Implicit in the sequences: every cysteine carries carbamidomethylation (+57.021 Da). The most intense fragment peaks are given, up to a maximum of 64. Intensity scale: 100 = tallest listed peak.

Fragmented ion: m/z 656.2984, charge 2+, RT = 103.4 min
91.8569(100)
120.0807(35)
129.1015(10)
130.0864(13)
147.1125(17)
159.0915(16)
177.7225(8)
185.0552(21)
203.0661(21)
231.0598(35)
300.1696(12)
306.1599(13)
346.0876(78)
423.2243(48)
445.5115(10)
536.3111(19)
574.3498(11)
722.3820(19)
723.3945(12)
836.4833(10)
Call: DDDMLWIFEK (firm, 99%)
Monoisotopic mass: 1310.5853 Da
Precursor error: -2.3 ppm
Matched intensity: 63%
Backbone bonds with an ion: 6 of 9
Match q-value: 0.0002
Source protein: DNA-binding protein REB1 (REB1, P21538)
Peak labels: 147.11 -> y1, 423.22 -> y3, 536.31 -> y4, 722.38 -> y5, 231.06 -> b2, 346.09 -> b3, 129.10 -> y1-18, 130.09 -> y1-17, 203.07 -> a2, 300.17 -> internal LW, 120.08 -> Imm-F, 159.09 -> Imm-W

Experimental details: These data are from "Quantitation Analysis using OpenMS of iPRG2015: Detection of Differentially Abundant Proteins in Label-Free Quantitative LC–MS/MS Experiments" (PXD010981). Source species: Saccharomyces cerevisiae. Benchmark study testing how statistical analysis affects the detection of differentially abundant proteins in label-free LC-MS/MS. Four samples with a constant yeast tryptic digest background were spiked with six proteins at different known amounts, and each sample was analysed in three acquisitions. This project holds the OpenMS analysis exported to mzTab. Recorded for this sample: strain: S288c (ATCC 204508); material: tryptic digest of whole cells with spiked-in protein digests; spike-in mixture: sample 1. The digesting enzyme was trypsin. Fragmentation: HCD; instrument: Q Exactive.